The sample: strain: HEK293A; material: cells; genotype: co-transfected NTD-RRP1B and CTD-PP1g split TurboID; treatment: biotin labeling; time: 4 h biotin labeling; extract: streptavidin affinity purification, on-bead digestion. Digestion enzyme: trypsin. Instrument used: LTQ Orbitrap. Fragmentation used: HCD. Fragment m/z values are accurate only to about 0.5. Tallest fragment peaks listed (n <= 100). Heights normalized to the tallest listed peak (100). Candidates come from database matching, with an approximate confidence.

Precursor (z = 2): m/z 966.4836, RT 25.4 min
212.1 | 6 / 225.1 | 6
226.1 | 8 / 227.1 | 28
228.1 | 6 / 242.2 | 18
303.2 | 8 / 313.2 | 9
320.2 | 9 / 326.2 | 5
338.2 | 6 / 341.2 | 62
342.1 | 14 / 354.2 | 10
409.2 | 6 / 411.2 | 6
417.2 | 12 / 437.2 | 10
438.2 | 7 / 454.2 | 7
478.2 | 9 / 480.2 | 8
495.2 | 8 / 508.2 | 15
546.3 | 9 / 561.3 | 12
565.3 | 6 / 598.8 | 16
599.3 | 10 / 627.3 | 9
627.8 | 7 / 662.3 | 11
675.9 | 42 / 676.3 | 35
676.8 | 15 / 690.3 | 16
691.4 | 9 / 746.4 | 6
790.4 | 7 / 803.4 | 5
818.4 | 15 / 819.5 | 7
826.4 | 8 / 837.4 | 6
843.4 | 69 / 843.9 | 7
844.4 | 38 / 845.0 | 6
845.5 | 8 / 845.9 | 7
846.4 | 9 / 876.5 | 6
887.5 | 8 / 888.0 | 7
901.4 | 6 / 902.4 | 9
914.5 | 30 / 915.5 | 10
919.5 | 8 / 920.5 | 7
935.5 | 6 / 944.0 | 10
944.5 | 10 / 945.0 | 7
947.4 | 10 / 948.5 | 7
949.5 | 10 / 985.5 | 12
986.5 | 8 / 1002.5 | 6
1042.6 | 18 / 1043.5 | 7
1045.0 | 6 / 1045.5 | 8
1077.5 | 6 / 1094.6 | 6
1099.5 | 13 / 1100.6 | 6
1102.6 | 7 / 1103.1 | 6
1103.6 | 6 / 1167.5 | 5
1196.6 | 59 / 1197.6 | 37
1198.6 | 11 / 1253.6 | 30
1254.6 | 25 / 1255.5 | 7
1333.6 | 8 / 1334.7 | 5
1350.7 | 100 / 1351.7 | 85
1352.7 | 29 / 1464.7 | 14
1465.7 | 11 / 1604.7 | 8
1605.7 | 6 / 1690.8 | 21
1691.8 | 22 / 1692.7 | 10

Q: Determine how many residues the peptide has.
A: It contains 19 residues.

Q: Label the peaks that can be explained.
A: 225.1 b2-NH3; 242.2 b2; 417.2 y3; 546.3 y4; 565.3 b5-NH3; 598.8 y12²⁺; 627.3 y13²⁺; 662.3 b6-NH3; 675.9 y14²⁺; 746.4 y6; 826.4 y7-NH3; 843.4 y7; 845.9 y17²⁺; 914.5 y8; 915.5 y8 M+1; 919.5 a10; 947.4 b10; 948.5 b10 M+1; 985.5 y9; 986.5 y9 M+1; 1042.6 y10; 1043.5 y10 M+1; 1099.5 y11; 1100.6 y11 M+1; 1196.6 y12; 1197.6 y12 M+1; 1253.6 y13; 1254.6 y13 M+1; 1333.6 y14-NH3; 1334.7 y14-NH3 M+1; 1350.7 y14; 1351.7 y14 M+1; 1464.7 y15; 1465.7 y15 M+1; 1690.8 y17; 1691.8 y17 M+1

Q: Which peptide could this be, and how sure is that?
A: LQPENPGPGGAAPSLEQNR (99%)

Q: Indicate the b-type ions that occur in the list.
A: b2 and b10.

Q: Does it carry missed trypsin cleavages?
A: No, none.